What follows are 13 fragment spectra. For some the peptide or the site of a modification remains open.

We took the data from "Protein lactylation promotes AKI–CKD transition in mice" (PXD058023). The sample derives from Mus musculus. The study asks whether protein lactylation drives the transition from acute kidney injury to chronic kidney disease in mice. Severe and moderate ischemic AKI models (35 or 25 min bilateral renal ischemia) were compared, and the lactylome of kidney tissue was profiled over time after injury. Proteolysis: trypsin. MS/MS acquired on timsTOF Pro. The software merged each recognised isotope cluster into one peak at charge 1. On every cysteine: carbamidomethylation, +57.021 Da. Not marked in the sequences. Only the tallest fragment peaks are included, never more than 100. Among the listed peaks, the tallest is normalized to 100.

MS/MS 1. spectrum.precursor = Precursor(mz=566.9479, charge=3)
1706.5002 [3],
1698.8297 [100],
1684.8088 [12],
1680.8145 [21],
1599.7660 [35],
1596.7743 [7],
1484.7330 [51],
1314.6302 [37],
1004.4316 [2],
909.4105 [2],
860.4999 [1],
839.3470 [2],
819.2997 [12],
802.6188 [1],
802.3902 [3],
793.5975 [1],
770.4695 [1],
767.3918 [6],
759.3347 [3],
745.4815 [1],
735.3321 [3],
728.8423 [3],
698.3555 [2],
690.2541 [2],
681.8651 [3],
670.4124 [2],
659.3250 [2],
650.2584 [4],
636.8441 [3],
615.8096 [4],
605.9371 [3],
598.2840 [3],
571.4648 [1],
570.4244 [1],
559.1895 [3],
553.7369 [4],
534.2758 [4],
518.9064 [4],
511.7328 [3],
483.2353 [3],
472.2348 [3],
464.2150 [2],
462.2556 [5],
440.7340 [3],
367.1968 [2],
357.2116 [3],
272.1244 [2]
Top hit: VDGLSDDHK[hydroxyisobutyryl]IETQR
Posterior probability: 30%
Precursor neutral mass: 1697.822 Da
Ion assignments: 272.1244 [b3] | 367.1968 [b4-H2O] | 472.2348 [b5] | 839.3470 [b8] | 1314.6302 [y10] | 1484.7330 [y12] | 1599.7660 [y13] | 1698.8297 [precursor]

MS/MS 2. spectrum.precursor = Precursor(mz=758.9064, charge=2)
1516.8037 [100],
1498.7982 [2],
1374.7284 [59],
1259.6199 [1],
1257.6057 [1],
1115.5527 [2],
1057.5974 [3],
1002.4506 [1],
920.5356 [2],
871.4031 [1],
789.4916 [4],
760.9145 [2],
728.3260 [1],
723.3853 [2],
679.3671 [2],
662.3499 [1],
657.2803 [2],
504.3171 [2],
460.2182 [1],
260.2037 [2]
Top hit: AAPGYHMAK[hydroxyisobutyryl]MIIK
Posterior probability: 85%
Precursor neutral mass: 1515.798 Da | Stretches of unproven order: P3-Y5, A8-K9, M10-I11, I12-K13
Ion assignments: 460.2182 [b5] | 504.3171 [y4] | 657.2803 [int(PGYHMA)] | 679.3671 [y11-NH3++] | 723.3853 [y12++] | 728.3260 [b7] | 789.4916 [y6] | 920.5356 [y7] | 1057.5974 [y8] | 1257.6057 [b11] | 1374.7284 [y11] | 1516.8037 [precursor]

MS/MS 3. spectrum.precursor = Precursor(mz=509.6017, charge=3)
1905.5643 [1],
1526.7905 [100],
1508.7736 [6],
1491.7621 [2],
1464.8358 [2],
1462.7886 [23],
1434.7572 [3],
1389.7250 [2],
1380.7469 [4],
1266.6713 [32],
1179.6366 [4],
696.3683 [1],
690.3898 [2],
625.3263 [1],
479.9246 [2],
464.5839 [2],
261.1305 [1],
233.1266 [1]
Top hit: M[Oxidation]ISK[hydroxyisobutyryl]QFHHQLR
Posterior probability: 25%
Precursor neutral mass: 1525.783 Da
Ion assignments: 261.1305 [b2] | 625.3263 [y9-NH3++] | 690.3898 [y5] | 1179.6366 [y8] | 1266.6713 [y9] | 1526.7905 [precursor]

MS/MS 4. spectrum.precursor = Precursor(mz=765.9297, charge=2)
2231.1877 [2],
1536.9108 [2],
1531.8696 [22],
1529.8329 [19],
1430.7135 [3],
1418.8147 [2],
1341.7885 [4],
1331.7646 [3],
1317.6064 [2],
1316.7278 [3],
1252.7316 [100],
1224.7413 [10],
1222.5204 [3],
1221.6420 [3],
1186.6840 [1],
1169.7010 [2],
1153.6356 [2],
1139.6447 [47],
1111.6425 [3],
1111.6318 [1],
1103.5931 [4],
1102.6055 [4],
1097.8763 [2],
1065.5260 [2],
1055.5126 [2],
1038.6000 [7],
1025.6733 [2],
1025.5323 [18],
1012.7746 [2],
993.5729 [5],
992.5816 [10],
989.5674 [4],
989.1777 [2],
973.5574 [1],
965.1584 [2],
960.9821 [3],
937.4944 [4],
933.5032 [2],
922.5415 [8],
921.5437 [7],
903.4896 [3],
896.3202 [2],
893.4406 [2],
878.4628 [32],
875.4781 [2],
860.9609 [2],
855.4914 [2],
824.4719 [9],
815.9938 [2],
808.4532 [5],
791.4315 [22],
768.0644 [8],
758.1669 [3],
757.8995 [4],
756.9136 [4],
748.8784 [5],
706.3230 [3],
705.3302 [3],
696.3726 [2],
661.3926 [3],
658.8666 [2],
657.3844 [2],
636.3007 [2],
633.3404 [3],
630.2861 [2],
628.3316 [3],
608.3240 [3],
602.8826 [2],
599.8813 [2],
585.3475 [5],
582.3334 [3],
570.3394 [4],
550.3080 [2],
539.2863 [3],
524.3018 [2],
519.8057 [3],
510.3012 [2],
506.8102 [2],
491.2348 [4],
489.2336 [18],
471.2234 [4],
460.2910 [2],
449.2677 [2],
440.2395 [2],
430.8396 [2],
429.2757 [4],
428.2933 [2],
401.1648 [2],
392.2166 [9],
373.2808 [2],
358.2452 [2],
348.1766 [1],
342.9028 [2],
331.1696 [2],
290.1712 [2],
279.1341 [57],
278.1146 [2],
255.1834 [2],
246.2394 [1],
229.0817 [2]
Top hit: TLK[hydroxyisobutyryl]EIHLAFLPY
Posterior probability: 90%
Precursor neutral mass: 1529.845 Da | Stretches of unproven order: T1-L2, I5-H6, P11-Y12
Ion assignments: 279.1341 [y2] | 392.2166 [y3] | 429.2757 [b3] | 539.2863 [y4] | 658.8666 [y10++] | 791.4315 [b6-NH3] | 808.4532 [b6] | 921.5437 [b7] | 922.5415 [b7 13C] | 973.5574 [y8] | 992.5816 [b8] | 1102.6055 [y9] | 1139.6447 [b9] | 1224.7413 [a10] | 1252.7316 [b10] | 1316.7278 [y10] | 1331.7646 [b11-H2O]

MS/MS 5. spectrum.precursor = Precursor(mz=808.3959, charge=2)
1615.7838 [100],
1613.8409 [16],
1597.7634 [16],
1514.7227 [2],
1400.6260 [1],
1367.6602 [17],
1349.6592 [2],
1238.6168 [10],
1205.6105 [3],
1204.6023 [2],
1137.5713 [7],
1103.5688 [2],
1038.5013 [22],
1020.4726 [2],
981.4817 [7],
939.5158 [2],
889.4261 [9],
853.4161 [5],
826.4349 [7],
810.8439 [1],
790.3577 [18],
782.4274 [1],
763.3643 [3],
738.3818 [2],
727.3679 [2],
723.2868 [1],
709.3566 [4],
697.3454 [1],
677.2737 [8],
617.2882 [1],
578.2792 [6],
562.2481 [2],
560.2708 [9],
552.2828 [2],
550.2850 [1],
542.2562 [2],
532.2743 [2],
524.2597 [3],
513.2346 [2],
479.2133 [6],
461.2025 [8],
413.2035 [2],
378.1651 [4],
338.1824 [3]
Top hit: TFETVGQDK[hydroxyisobutyryl]WYR
Posterior probability: 90%
Precursor neutral mass: 1614.777 Da | Stretches of unproven order: Y11-R12
Ion assignments: 338.1824 [y2] | 378.1651 [b3] | 461.2025 [b4-H2O] | 479.2133 [b4] | 524.2597 [y3] | 550.2850 [a5] | 560.2708 [b5-H2O] | 578.2792 [b5] | 617.2882 [b6-H2O] | 738.3818 [y4] | 763.3643 [b7] | 853.4161 [y5] | 981.4817 [y6] | 1020.4726 [y7-H2O] | 1038.5013 [y7] | 1137.5713 [y8] | 1238.6168 [y9] | 1349.6592 [y10-H2O] | 1367.6602 [y10] | 1514.7227 [y11] | 1615.7838 [precursor]

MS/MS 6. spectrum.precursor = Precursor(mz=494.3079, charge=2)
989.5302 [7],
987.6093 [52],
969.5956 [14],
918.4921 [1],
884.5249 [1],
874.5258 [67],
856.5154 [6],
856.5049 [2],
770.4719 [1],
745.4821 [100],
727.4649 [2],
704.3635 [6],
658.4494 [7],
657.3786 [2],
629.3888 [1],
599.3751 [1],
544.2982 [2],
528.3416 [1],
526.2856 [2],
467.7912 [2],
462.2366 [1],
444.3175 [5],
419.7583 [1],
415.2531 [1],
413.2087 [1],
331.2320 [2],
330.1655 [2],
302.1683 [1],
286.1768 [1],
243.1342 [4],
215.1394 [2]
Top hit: IESK[hydroxyisobutyryl]LLAK
Posterior probability: 90%
Precursor neutral mass: 986.601 Da | Stretches of unproven order: A7-K8
Ion assignments: 215.1394 [a2] | 243.1342 [b2] | 302.1683 [a3] | 330.1655 [b3] | 331.2320 [y3] | 415.2531 [int(SK[hydroxyisobutyryl]L)] | 444.3175 [y4] | 526.2856 [b4-H2O] | 528.3416 [int(SK[hydroxyisobutyryl]LL)] | 544.2982 [b4] | 629.3888 [a5] | 657.3786 [b5] | 658.4494 [y5] | 727.4649 [y6-H2O] | 745.4821 [y6] | 770.4719 [b6] | 856.5154 [y7-H2O] | 874.5258 [y7] | 987.6093 [precursor]

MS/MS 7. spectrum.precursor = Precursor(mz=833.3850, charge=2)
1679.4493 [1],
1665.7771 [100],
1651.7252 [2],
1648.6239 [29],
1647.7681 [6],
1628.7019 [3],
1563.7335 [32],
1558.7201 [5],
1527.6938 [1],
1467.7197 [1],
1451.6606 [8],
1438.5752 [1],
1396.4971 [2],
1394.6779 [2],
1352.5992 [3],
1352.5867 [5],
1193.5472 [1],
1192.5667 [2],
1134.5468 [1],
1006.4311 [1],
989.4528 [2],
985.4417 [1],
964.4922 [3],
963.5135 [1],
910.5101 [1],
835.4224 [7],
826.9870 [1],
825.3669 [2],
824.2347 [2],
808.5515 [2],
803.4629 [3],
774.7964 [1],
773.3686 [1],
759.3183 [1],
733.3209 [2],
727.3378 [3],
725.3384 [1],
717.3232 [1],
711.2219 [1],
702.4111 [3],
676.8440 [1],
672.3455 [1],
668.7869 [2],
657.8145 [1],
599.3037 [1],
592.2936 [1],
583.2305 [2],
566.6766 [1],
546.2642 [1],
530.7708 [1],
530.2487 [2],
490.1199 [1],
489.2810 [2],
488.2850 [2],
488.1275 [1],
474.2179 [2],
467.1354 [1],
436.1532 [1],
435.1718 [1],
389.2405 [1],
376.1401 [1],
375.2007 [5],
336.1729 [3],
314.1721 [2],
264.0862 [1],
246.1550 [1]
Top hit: DVVCDNCTK[hydroxyisobutyryl]IEAR
Posterior probability: 40%
Precursor neutral mass: 1664.755 Da
Ion assignments: 246.1550 [y2] | 314.1721 [b3] | 375.2007 [y3] | 488.2850 [y4] | 702.4111 [y5] | 717.3232 [y11-H2O++] | 803.4629 [y6] | 1192.5667 [y9] | 1352.5992 [y10] | 1451.6606 [y11]

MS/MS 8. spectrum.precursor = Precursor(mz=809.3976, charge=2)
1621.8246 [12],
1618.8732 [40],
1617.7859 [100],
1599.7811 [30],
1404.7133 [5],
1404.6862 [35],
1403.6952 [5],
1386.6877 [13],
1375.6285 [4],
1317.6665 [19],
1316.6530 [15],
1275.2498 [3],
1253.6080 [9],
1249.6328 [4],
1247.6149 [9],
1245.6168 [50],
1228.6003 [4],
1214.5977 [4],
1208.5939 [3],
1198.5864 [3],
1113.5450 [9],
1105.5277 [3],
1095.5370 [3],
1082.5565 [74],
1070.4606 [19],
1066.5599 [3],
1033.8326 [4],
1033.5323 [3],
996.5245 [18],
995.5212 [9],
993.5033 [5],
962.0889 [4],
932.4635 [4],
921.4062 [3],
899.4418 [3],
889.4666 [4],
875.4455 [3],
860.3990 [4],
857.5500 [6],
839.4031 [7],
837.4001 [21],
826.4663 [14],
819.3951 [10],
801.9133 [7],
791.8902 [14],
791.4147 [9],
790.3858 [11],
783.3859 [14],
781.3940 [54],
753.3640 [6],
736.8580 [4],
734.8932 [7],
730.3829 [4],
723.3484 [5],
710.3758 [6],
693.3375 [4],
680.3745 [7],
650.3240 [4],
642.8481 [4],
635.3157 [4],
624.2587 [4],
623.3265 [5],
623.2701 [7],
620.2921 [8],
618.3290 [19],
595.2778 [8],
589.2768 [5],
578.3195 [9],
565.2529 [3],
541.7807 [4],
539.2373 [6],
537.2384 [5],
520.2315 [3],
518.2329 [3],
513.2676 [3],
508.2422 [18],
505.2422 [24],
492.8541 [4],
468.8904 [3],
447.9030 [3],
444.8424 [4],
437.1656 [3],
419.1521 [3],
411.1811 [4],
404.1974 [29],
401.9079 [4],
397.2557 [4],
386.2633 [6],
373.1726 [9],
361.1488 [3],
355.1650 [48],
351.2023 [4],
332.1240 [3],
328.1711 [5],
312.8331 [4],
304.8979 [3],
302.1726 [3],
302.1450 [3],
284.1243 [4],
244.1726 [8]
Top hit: DVSAYSK[hydroxyisobutyryl]YLTCPK
Posterior probability: 90%
Precursor neutral mass: 1616.781 Da | Stretches of unproven order: D1-V2, C11-K13
Ion assignments: 284.1243 [b3-H2O] | 355.1650 [b4-H2O] | 373.1726 [b4] | 404.1974 [y3] | 505.2422 [y4] | 518.2329 [b5-H2O] | 541.7807 [y8++] | 578.3195 [int(SK[hydroxyisobutyryl]YL)] | 618.3290 [y5] | 623.2701 [b6] | 650.3240 [y10-NH3++] | 693.3375 [y11-H2O++] | 781.3940 [y6] | 819.3951 [b7-H2O] | 837.4001 [b7] | 995.5212 [y7] | 1082.5565 [y8] | 1095.5370 [b9-H2O] | 1113.5450 [b9] | 1214.5977 [b10] | 1228.6003 [y9-NH3] | 1245.6168 [y9] | 1316.6530 [y10] | 1317.6665 [y10 13C] | 1403.6952 [y11] | 1617.7859 [precursor]

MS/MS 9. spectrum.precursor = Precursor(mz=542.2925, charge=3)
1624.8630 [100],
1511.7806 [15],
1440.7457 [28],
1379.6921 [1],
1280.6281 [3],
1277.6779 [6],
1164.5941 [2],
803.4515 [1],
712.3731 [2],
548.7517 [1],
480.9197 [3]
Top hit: LAYLHSHK[hydroxyisobutyryl]DEVVK
Posterior probability: 85%
Precursor neutral mass: 1623.856 Da | Stretches of unproven order: H5-H7, K8-E10, V12-K13
Ion assignments: 480.9197 [y11+++] | 712.3731 [y11-NH3++] | 803.4515 [y6] | 1164.5941 [y9] | 1277.6779 [y10] | 1280.6281 [b10] | 1379.6921 [b11] | 1440.7457 [y11] | 1511.7806 [y12] | 1624.8630 [precursor]

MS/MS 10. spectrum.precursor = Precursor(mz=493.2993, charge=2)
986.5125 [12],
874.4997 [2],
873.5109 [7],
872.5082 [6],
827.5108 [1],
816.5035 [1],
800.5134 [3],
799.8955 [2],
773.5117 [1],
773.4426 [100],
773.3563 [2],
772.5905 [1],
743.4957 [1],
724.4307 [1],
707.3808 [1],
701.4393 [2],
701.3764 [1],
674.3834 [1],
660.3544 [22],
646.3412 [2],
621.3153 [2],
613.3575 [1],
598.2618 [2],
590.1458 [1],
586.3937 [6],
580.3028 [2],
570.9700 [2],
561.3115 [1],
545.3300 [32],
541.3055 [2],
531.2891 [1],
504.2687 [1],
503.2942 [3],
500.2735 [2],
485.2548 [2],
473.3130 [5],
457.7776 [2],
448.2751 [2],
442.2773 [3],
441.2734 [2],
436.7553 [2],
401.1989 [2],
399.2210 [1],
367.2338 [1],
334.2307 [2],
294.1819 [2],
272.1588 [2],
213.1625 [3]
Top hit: LVLDPK[hydroxyisobutyryl]SK
Posterior probability: 65%
Next best: LVLDPKSK[hydroxyisobutyryl], 25%
Localization is not certain.
Precursor neutral mass: 984.584 Da
Ion assignments for the first candidate: 213.1625 [b2] | 399.2210 [int(PK[hydroxyisobutyryl]S)] | 436.7553 [y7++] | 441.2734 [b4] | 448.2751 [y3] | 545.3300 [y4] | 660.3544 [y5] | 773.4426 [y6] | 872.5082 [y7]

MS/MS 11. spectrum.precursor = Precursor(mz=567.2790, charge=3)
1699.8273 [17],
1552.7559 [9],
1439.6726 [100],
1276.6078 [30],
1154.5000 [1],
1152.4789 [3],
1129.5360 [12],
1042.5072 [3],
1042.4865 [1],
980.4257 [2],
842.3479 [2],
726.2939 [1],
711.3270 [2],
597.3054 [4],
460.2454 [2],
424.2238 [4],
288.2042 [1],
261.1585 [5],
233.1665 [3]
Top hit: FLYFSNW[Dioxidation]LHGDIR
Posterior probability: 85%
Precursor neutral mass: 1698.815 Da | Stretches of unproven order: N6-L8, G10-D11, I12-R13
Ion assignments: 233.1665 [a2] | 261.1585 [b2] | 288.2042 [y2] | 424.2238 [b3] | 460.2454 [y4] | 597.3054 [y5] | 711.3270 [y11-H2O++] | 1042.5072 [y8] | 1129.5360 [y9] | 1276.6078 [y10] | 1439.6726 [y11] | 1552.7559 [y12] | 1699.8273 [precursor]

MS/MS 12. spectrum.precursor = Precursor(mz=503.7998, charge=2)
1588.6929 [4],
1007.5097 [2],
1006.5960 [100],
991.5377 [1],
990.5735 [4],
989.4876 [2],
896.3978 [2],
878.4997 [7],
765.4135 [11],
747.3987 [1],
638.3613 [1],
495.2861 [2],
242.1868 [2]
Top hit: KIKQFEK[hydroxyisobutyryl]
Posterior probability: 20%
Next best: KIK[hydroxyisobutyryl]QFEK, 15%
Localization is not certain.
Precursor neutral mass: 1005.585 Da
Ion assignments for the first candidate: 242.1868 [b2] | 495.2861 [precursor-NH3++] | 747.3987 [y5-H2O] | 765.4135 [y5] | 878.4997 [y6] | 1006.5960 [precursor]

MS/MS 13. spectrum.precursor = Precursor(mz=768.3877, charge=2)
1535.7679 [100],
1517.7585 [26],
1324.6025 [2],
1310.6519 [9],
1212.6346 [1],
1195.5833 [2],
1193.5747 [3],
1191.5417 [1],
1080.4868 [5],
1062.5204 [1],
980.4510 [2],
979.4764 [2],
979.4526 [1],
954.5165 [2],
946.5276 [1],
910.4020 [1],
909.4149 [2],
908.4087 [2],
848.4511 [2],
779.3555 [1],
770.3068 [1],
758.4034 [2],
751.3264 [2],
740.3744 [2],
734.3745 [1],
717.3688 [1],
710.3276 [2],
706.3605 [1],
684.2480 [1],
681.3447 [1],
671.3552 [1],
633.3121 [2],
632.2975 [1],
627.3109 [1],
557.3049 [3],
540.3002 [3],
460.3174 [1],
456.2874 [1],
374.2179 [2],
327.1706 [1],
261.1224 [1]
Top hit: QK[hydroxyisobutyryl]LTAEFEEAQR
Posterior probability: 35%
Precursor neutral mass: 1534.761 Da
Ion assignments: 374.2179 [y3] | 456.2874 [b3] | 540.3002 [b4-NH3] | 632.2975 [y5] | 681.3447 [b11++] | 740.3744 [b6-NH3] | 779.3555 [y6] | 908.4087 [y7] | 909.4149 [y7 13C] | 979.4526 [y8] | 1080.4868 [y9] | 1193.5747 [y10] | 1535.7679 [precursor]